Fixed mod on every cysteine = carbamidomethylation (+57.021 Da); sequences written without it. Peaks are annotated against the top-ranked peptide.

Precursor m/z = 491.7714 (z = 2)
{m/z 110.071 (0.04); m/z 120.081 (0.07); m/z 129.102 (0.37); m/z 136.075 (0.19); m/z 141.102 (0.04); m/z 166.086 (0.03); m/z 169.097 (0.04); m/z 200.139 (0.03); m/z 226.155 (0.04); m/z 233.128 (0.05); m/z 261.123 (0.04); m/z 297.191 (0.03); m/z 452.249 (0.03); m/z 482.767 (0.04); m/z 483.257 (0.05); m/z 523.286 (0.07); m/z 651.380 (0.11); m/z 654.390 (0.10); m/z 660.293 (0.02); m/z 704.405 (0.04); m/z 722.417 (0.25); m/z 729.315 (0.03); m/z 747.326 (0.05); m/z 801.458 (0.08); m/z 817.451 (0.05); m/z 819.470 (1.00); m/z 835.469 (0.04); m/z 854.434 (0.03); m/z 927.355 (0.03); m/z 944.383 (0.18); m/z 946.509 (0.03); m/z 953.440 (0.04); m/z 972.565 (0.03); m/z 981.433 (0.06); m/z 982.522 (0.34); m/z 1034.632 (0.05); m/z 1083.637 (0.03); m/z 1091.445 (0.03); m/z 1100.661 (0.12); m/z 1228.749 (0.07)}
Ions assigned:
m/z 120.081: imm F
m/z 136.075: imm Y
m/z 141.102: int PA-CO
m/z 166.086: y1
m/z 169.097: int PA
m/z 200.139: int AK
m/z 233.128: a2
m/z 261.123: b2
m/z 297.191: int PAK
m/z 452.249: y4
m/z 482.767: parent-H2O^2
m/z 483.257: parent-NH3^2
m/z 523.286: y5
m/z 651.380: y6
m/z 704.405: y7-H2O
m/z 722.417: y7
m/z 801.458: y8-H2O
m/z 817.451: b8
m/z 819.470: y8
Proposed sequence: YPAKAKGTF, 0.99
Chemical formula: C47H71N11O12 | Monoisotopic mass: 981.5284 Da | Error: -0.1 ppm | Explained intensity: 57%

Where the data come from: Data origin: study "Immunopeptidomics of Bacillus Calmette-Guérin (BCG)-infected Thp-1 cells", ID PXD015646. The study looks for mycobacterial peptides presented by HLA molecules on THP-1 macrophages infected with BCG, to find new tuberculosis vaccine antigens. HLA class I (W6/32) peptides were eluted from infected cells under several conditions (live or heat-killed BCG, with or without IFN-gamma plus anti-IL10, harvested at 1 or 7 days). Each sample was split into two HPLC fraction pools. Data were acquired on peptides that had not been treated with a protease. Note that the instrument was Orbitrap Fusion Lumos.